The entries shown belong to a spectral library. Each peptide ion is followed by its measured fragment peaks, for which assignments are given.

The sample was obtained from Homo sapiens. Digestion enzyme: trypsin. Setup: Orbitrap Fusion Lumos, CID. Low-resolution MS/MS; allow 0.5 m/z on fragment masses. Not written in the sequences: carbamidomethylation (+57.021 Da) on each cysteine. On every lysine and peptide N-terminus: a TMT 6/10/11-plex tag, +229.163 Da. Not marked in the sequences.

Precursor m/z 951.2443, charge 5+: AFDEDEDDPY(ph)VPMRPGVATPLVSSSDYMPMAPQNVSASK
376.16 ... 17 "y1"
463.24 ... 18 "y2"
530.44 ... 23 "y8²⁺"
534.26 ... 14 "y3"
565.92 ... 11 "y9²⁺"
621.37 ... 59 "y4"
622.35 ... 11 "y4 13C"
632.58 ... 10
670.84 ... 20
672.02 ... 7
680.11 ... 100 "y11²⁺"
738.20 ... 18
739.13 ... 12
745.52 ... 32 "y12²⁺"
748.28 ... 10
753.91 ... 8
763.21 ... 8
766.70 ... 7
788.22 ... 7
789.38 ... 10 "b5-H2O"
803.34 ... 14
815.87 ... 8
826.45 ... 12
827.29 ... 11
829.95 ... 17
830.92 ... 8
857.46 ... 9
867.73 ... 9
870.24 ... 7
872.50 ... 7
875.81 ... 11
878.34 ... 7
879.22 ... 11
880.30 ... 8
884.36 ... 20 "y14²⁺"
886.16 ... 43
887.02 ... 9
891.22 ... 8
892.14 ... 8
895.34 ... 14
896.38 ... 20
902.69 ... 9
909.05 ... 23
911.34 ... 11
912.92 ... 10
918.94 ... 89
937.86 ... 7
939.69 ... 11
940.31 ... 7
941.12 ... 10
984.08 ... 7
990.06 ... 7
995.63 ... 34 "b14²⁺"
1015.39 ... 14
1024.97 ... 11
1029.47 ... 16
1030.36 ... 8
1034.02 ... 30
1034.94 ... 7
1046.00 ... 8
1049.97 ... 8 "y28³⁺"
1051.36 ... 10 "b7"
1055.85 ... 18
1059.44 ... 15 "y8"
1060.32 ... 11 "y8 13C"
1076.97 ... 11
1082.41 ... 12
1083.69 ... 10
1088.90 ... 48
1095.28 ... 17
1101.39 ... 9
1107.50 ... 7
1116.28 ... 7
1122.21 ... 13 "b17²⁺"
1127.05 ... 8
1132.44 ... 51
1133.42 ... 7
1146.52 ... 7
1152.74 ... 7
1157.50 ... 18 "b18²⁺"
1158.71 ... 7
1166.27 ... 24 "b8"
1167.34 ... 9 "b8 13C"
1174.02 ... 8
1199.09 ... 19 "b19-H2O²⁺"
1199.84 ... 9
1208.59 ... 38
1232.38 ... 8
1233.21 ... 9
1313.27 ... 13 "b21²⁺"
1314.19 ... 8
1362.99 ... 37 "b22²⁺"
1363.83 ... 13
1378.36 ... 7
1525.70 ... 7 "y27²⁺"
1551.21 ... 9
1605.58 ... 26 "b11"
1606.62 ... 16 "b11 13C"
1633.29 ... 7
1698.39 ... 18
Estimated probability: 0.85
Other possibilities: AFDEDEDDPYVPMRPGVAT(ph)PLVSSSDYMPMAPQNVSASK, probability 0.05

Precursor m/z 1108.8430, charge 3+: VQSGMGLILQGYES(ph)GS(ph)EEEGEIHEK
376.28 ... 1
471.37 ... 1
505.26 ... 2
642.36 ... 3 "y3"
657.30 ... 1
728.05 ... 2 "y11-H3PO4²⁺"
755.45 ... 1
762.18 ... 1
789.21 ... 1
811.21 ... 1
818.07 ... 1
866.70 ... 1
867.40 ... 1
902.38 ... 2 "b7"
903.31 ... 1 "b7 13C"
937.11 ... 3
941.44 ... 2
986.21 ... 4 "y15-H3PO4²⁺"
992.04 ... 1
1015.51 ... 5 "b8"
1016.51 ... 2 "b8 13C"
1032.25 ... 1
1033.93 ... 1
1034.97 ... 1
1037.90 ... 19
1041.68 ... 1
1043.81 ... 100
1050.02 ... 2 "y16-H3PO4²⁺"
1052.33 ... 1
1057.36 ... 1
1058.12 ... 2
1060.00 ... 1
1064.57 ... 1
1089.27 ... 2
1128.54 ... 3 "b9"
1129.53 ... 1 "b9 13C"
1188.05 ... 1
1256.64 ... 3 "b10"
1257.68 ... 3 "b10 13C"
1296.46 ... 1
1313.51 ... 2
1361.88 ... 1
1377.36 ... 1
1426.63 ... 3 "b24-H3PO4²⁺"
1475.52 ... 1
1476.85 ... 1
1477.90 ... 1
1605.84 ... 1
1606.87 ... 3
1675.90 ... 1
Estimated probability: 0.98

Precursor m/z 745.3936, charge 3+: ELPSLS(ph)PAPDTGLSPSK
280.67 ... 6
324.46 ... 7
371.30 ... 7
376.23 ... 18 "y1"
456.31 ... 6
463.22 ... 11 "y2"
468.20 ... 6
472.33 ... 17 "b2"
473.24 ... 6 "b2 13C"
503.83 ... 13 "b8-H3PO4²⁺"
552.95 ... 12 "b8²⁺"
556.72 ... 25
557.45 ... 7
558.98 ... 10
560.32 ... 100 "y3"
561.32 ... 18 "y3 13C"
562.46 ... 6
565.88 ... 67 "y9²⁺"
571.29 ... 12
572.29 ... 8
586.64 ... 12
599.87 ... 11
605.77 ... 6
641.05 ... 7
647.28 ... 67 "y4"
648.22 ... 7 "y4 13C"
649.74 ... 20 "y11²⁺ or b10-H2O²⁺"
651.29 ... 7
658.32 ... 8
660.19 ... 11
661.08 ... 9
667.58 ... 6
674.52 ... 7
676.11 ... 10
677.12 ... 7
679.74 ... 16
680.40 ... 9
681.11 ... 6
683.04 ... 8
687.26 ... 7
688.89 ... 16 "b12-H3PO4²⁺"
689.62 ... 10
690.78 ... 7
691.44 ... 6
692.51 ... 11
695.21 ... 7
696.29 ... 25
698.15 ... 6
700.64 ... 18
718.41 ... 15
720.95 ... 75
722.00 ... 14
724.67 ... 12
725.57 ... 31
727.24 ... 32
728.80 ... 28
731.13 ... 15
732.24 ... 14
733.57 ... 42 "y12²⁺"
735.34 ... 7
736.11 ... 17
736.90 ... 8
759.27 ... 6
763.28 ... 17
764.11 ... 11
769.33 ... 17 "b5"
770.40 ... 7 "b5 13C"
774.94 ... 11
776.50 ... 12
777.97 ... 7
779.35 ... 8
780.07 ... 22
785.33 ... 12
789.08 ... 56 "b14-H3PO4²⁺"
794.43 ... 42 "b13²⁺"
801.58 ... 7
802.91 ... 8
804.53 ... 13
811.22 ... 6
817.60 ... 15 "y6"
819.46 ... 11
823.80 ... 7
824.47 ... 9
828.99 ... 35 "b14-H2O²⁺"
838.00 ... 68 "b14²⁺"
855.67 ... 6
872.50 ... 6
880.43 ... 10
881.55 ... 7
882.19 ... 7
910.28 ... 7
936.45 ... 6 "b6"
966.80 ... 7
980.60 ... 6
1006.38 ... 18
1024.59 ... 9
1035.26 ... 8
1090.44 ... 6
1104.62 ... 59 "b8"
1130.39 ... 8
Estimated probability: 0.85
Other possibilities: ELPS(ph)LSPAPDTGLSPSK, probability 0.15

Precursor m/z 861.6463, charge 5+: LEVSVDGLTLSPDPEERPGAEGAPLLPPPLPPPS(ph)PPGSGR
324.32 ... 2
377.10 ... 3
405.12 ... 11
406.05 ... 3
465.95 ... 6
514.80 ... 40 "y10²⁺"
521.93 ... 5
550.49 ... 2
554.16 ... 2
563.48 ... 20
570.24 ... 8 "y6"
571.25 ... 4
572.44 ... 12 "b9²⁺"
586.47 ... 2
619.99 ... 46 "y12²⁺"
628.72 ... 5
629.42 ... 5
658.01 ... 2
659.39 ... 2
663.49 ... 5
667.71 ... 18
668.48 ... 18 "y13²⁺"
672.11 ... 19
672.83 ... 26
686.45 ... 2
717.04 ... 83 "y14²⁺"
718.73 ... 2
728.27 ... 2
757.47 ... 2 "b5"
765.50 ... 9
766.45 ... 3
773.49 ... 3
808.79 ... 3
809.66 ... 2
813.80 ... 3
826.83 ... 5
850.77 ... 14
872.43 ... 2 "b6"
878.81 ... 8 "y17²⁺ or y26-H2O³⁺"
906.27 ... 2
914.74 ... 5
917.29 ... 5
920.04 ... 4
920.86 ... 14
923.09 ... 2
929.29 ... 4
930.23 ... 4
931.21 ... 4
933.19 ... 2
942.53 ... 3
952.43 ... 14
953.69 ... 2
954.49 ... 2
955.27 ... 7
956.13 ... 2
958.31 ... 46 "y20-H3PO4²⁺"
967.74 ... 10
984.55 ... 7
988.22 ... 100 "y29³⁺"
990.14 ... 2
990.79 ... 4
1010.65 ... 3
1011.33 ... 4
1017.20 ... 41 "y30³⁺"
1028.32 ... 17 "y10"
1029.31 ... 7 "y10 13C"
1030.47 ... 3
1033.88 ... 3
1034.68 ... 2
1042.38 ... 5
1043.52 ... 3
1054.87 ... 7
1067.88 ... 2
1087.02 ... 3
1088.21 ... 3
1093.04 ... 9
1093.76 ... 6
1125.63 ... 5 "b9-H2O"
1126.32 ... 2
1144.60 ... 3
1147.10 ... 3
1147.93 ... 2
1238.31 ... 2
1256.69 ... 2 "b10"
1257.72 ... 2 "b10 13C"
1266.42 ... 4
1274.99 ... 11 "b23²⁺"
1275.80 ... 21
1277.12 ... 4
1343.61 ... 5
1344.51 ... 2
1380.58 ... 3
1428.14 ... 2
1432.64 ... 3
1433.79 ... 3
1437.22 ... 42 "b26²⁺"
1438.24 ... 5
1529.78 ... 5
1530.78 ... 4
1617.66 ... 2
Estimated probability: 0.95